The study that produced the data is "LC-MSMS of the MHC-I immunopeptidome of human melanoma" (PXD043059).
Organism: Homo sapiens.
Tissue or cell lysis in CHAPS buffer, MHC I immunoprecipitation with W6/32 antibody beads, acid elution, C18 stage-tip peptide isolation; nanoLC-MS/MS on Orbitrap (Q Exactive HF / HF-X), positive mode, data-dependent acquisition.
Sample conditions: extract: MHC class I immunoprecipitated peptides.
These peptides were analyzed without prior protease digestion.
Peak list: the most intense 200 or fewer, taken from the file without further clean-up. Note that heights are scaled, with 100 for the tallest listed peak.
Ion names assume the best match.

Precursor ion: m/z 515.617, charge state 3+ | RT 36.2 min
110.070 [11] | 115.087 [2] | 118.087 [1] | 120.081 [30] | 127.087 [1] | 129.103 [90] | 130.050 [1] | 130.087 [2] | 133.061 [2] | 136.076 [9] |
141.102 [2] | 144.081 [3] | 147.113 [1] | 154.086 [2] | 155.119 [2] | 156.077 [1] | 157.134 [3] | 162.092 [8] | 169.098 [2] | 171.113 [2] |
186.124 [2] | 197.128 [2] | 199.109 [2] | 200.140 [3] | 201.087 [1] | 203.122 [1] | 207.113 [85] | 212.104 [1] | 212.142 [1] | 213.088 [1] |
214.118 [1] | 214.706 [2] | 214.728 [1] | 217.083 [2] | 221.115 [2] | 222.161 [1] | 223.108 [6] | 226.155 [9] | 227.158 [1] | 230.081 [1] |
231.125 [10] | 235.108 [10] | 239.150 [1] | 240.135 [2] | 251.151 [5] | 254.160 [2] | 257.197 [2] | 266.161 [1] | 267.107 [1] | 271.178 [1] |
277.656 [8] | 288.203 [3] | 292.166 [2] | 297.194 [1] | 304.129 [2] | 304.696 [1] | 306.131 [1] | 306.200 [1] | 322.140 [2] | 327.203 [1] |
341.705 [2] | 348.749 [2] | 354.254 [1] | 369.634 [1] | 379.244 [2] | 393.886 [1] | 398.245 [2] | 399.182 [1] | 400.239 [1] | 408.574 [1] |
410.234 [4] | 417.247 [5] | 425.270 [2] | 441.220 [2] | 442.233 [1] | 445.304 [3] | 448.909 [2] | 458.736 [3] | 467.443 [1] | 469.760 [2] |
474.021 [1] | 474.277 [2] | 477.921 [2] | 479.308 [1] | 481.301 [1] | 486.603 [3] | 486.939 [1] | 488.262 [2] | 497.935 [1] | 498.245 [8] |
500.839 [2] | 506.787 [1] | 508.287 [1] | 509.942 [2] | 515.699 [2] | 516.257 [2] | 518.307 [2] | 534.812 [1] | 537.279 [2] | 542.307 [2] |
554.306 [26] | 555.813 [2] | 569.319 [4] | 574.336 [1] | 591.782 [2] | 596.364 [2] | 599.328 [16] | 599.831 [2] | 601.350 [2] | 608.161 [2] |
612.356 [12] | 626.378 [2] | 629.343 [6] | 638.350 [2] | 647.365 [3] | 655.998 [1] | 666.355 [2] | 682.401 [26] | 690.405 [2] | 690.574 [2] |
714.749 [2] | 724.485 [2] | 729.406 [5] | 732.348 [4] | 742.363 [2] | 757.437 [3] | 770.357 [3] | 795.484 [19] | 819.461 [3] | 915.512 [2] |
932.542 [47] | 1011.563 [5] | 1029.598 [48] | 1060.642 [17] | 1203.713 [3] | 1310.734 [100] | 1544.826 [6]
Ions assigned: 288.203 y2, 417.247 y3, 554.306 y4, 277.656 y4^2, 682.401 y5, 341.705 y5^2, 795.484 y6, 398.245 y6^2, 932.542 y7, 1060.642 y8, 612.356 y9^2, 408.574 y9^3, 1310.734 y10, 729.406 y11^2, 486.603 y11^3, 235.108 b2, 322.140 b3, 271.178 y2-NH3, 537.279 y4-NH3, 915.512 y7-NH3, 647.365 y10-NH3^2, 304.129 b3-H2O, 732.348 b6-H2O, 207.113 a2, 509.942 p-NH3^3, 1544.826 p, 251.151 internal HL, 266.161 internal KH, 267.107 internal HE, 292.166 internal YK, 379.244 internal KHL, 508.287 internal LKHE, 516.257 internal SYKH, 542.307 internal YKHL, 110.070 H immonium, 120.081 F immonium, 136.076 Y immonium, 486.939 y11^3 isotope
Possible peptides:
#1 SFSYKHLKHERL, 99%
Protein: ATP synthase F(0) complex subunit f, mitochondrial (ATP5MF, P56134); Location: 79-90; Protein's organism: Homo sapiens; Measured neutral mass: 1543.829 Da